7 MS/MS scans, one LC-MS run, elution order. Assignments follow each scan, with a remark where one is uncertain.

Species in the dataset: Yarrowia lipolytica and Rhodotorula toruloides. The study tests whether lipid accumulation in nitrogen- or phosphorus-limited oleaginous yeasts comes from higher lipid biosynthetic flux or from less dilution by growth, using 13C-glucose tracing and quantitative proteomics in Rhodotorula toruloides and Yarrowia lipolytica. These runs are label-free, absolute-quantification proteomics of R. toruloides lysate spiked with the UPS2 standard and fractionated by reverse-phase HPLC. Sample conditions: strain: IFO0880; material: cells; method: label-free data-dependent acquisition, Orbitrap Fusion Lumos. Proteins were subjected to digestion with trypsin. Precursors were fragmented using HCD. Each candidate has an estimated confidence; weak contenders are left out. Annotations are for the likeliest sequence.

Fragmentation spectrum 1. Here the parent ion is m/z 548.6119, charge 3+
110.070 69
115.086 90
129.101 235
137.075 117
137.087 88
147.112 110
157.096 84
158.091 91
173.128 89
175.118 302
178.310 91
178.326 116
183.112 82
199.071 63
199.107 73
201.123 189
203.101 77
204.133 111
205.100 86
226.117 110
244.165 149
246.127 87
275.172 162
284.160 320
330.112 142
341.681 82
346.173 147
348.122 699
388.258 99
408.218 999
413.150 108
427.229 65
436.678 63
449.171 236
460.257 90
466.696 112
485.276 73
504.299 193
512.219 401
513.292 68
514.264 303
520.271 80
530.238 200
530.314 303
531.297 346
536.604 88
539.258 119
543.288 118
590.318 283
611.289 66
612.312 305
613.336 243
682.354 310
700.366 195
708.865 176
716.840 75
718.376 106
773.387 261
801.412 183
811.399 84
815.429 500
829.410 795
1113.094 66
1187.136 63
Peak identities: [(408.218, "y8(2+)"), (829.410, "b7"), (815.429, "y8"), (682.354, "b6-18"), (514.264, "b4"), (590.318, "y6"), (613.336, "b5"), (129.101, "y1-18"), (700.366, "b6"), (801.412, "a7"), (244.165, "y2"), (147.112, "y1"), (718.376, "y7"), (811.399, "b7-18"), (341.681, "b6-18(2+)")]
Suggested sequence: RIEDVSEPQGSTTPK, probability 0.99
Formula: C68H114N20O27 | Precursor mass error: -1.4 ppm | Observed mass: 1642.814 Da

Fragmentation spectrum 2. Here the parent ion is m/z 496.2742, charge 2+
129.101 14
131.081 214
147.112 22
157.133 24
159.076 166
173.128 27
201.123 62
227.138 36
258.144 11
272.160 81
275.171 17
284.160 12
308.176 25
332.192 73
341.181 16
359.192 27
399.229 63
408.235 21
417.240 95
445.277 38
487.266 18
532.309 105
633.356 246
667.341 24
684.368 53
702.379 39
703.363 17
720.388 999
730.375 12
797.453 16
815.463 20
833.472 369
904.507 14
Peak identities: [(720.388, "y8"), (833.472, "y9"), (633.356, "y7"), (131.081, "a2"), (159.076, "b2"), (417.240, "y9(2+)"), (272.160, "b3"), (201.123, "internal LS"), (702.379, "y8-18"), (359.192, "b4"), (173.128, "internal LS-28"), (308.176, "y7-18(2+)"), (147.112, "y1"), (408.235, "y9-18(2+)"), (815.463, "y9-18"), (487.266, "prec-18(2+)"), (703.363, "y8-17"), (341.181, "b4-18"), (129.101, "y1-18"), (904.507, "y10"), (258.144, "internal SLG")]
Suggested sequence: SALSLGAGSTK, probability 0.70
Observed mass: 990.534 Da

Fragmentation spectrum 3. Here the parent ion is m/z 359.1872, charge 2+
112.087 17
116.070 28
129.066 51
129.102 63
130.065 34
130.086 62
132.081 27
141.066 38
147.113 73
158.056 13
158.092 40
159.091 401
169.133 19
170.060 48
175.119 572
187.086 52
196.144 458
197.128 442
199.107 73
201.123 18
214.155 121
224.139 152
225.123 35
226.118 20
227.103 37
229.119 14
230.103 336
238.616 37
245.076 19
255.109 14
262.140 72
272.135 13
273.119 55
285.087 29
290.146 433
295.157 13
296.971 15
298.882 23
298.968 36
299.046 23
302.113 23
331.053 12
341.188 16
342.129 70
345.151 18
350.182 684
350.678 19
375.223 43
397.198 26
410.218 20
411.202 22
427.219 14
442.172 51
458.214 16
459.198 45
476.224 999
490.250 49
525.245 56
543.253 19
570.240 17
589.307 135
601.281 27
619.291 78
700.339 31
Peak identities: no ion series assigned
Suggested sequence: unidentified
Observed mass: 716.360 Da

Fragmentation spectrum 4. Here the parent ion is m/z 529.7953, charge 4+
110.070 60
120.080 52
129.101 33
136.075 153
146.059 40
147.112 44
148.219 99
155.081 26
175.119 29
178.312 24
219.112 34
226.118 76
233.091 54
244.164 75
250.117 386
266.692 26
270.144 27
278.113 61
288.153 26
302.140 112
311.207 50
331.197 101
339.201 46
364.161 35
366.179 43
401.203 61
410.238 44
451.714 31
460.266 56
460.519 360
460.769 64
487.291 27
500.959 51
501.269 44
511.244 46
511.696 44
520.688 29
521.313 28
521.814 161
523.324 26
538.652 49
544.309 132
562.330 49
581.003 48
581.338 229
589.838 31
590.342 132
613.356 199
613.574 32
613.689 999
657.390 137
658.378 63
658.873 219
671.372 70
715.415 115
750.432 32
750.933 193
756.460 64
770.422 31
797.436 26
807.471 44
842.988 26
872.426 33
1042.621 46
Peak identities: no ion series assigned
Suggested sequence: unknown
Observed mass: 2115.152 Da

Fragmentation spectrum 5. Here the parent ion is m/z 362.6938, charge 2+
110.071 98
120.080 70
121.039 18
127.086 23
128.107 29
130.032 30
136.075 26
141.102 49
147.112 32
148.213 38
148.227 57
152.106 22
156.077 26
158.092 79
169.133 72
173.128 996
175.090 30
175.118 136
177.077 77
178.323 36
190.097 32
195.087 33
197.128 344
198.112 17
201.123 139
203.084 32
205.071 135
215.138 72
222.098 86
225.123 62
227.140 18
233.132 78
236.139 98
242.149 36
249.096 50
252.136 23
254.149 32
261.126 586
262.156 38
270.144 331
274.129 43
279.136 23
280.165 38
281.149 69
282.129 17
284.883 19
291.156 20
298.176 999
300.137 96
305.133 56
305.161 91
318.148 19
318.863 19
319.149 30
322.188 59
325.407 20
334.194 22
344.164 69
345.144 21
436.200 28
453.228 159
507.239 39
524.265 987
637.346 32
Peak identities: no ion series assigned
Suggested sequence: no confident match
Observed mass: 723.373 Da

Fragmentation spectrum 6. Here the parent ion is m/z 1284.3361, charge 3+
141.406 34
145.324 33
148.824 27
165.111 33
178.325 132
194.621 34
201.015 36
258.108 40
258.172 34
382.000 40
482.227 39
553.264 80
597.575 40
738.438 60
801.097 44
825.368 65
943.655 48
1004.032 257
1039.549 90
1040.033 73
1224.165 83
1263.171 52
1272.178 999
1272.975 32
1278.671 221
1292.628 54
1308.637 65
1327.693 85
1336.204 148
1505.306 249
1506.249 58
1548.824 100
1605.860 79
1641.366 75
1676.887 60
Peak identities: [(1272.178, "y26(2+)"), (1004.032, "y20(2+)"), (1505.306, "y30(2+)"), (1278.671, "prec-17(3+)"), (1336.204, "y27(2+)"), (1548.824, "y31(2+)"), (1039.549, "y21(2+)"), (1327.693, "y27-17(2+)"), (553.264, "b5-17"), (1605.860, "y32(2+)"), (1641.366, "y33(2+)"), (825.368, "b8-17"), (1308.637, "b12"), (1676.887, "y34(2+)"), (1263.171, "y26-18(2+)"), (258.108, "internal EQ"), (482.227, "b4-17")]
Suggested sequence: QLEQAANSPLQQPPASLAPSSSSSPPLRPAPSALQATR, probability 0.60
Observed mass: 3849.986 Da

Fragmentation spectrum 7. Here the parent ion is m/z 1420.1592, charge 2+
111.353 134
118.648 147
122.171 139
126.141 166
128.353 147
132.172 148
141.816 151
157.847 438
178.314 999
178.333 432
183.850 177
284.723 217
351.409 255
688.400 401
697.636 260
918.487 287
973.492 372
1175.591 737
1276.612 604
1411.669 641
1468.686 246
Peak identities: no ion series assigned
Suggested sequence: none found
Observed mass: 2838.304 Da